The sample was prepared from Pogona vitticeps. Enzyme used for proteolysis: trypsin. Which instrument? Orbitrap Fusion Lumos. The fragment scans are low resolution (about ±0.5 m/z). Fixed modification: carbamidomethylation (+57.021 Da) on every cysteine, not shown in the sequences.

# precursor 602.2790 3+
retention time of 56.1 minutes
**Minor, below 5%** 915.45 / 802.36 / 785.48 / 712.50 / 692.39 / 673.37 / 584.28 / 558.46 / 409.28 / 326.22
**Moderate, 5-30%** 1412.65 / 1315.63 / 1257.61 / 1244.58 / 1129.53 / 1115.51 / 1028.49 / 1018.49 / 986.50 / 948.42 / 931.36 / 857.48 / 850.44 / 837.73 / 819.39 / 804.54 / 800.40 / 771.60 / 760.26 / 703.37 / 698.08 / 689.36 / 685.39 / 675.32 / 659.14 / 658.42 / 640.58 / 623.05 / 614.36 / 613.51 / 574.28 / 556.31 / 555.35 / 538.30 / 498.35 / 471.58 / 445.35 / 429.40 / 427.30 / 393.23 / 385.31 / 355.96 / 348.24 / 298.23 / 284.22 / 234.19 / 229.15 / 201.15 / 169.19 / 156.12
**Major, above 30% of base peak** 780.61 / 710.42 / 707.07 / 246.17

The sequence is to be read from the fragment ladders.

The precursor, m/z 602.2790 with charge state 3+, has neutral mass 1803.815 Da.

y series from the C-terminal end, starting value H2O + H+ (19.018):
y1 156.12: +137.10 = H
y2 284.22: +128.10 = K/Q
y3 385.31: +101.09 = T
y4 498.35: +113.04 = L/I
y5 613.51: +115.16 = D
y6 710.42: +96.91 = P
y7 857.48: +147.06 = F
y8 986.50: +129.02 = E
y9 1115.51: +129.01 = E
y10 1244.58: +129.07 = E
y11 1315.63: +71.05 = A
y12 1412.65: +97.02 = P
Going from the last y ion to the whole peptide (MH+): 392.17 = an unassigned stretch

b ladder (N-terminus first), start = proton (1.007):
b2 246.17: +245.16 = a mass that would fit M + N
b3 393.23: +147.06 = F
b? 819.39: +426.16 = an unassigned stretch
b? 948.42: +129.03 = E

Partial sequence: <245.16>FPAEEEFPDLT(K/Q)H. Any L could be I.

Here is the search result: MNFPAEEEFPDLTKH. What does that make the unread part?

The gap of 245.16 is MN, calculated 245.083.
Calculated mass 1803.814 Da; observed 1803.815 Da.

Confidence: high
What each peak is: 156.12 = y1 | 284.22 = y2 | 385.31 = y3 | 498.35 = y4 | 613.51 = y5 | 710.42 = y6 | 355.96 = y6++ | 857.48 = y7 | 429.40 = y7++ | 986.50 = y8 | 1115.51 = y9 | 558.46 = y9++ | 1244.58 = y10 | 623.05 = y10++ | 1315.63 = y11 | 658.42 = y11++ | 1412.65 = y12 | 707.07 = y12++ | 780.61 = y13++ | 837.73 = y14++ | 246.17 = b2 | 393.23 = b3 | 819.39 = b7 | 948.42 = b8 | 692.39 = y6-H2O | 698.08 = y12-H2O++ | 771.60 = y13-H2O++ | 229.15 = b2-NH3 | 673.37 = b6-NH3 | 802.36 = b7-NH3 | 931.36 = b8-NH3 | 614.36 = y5 M+1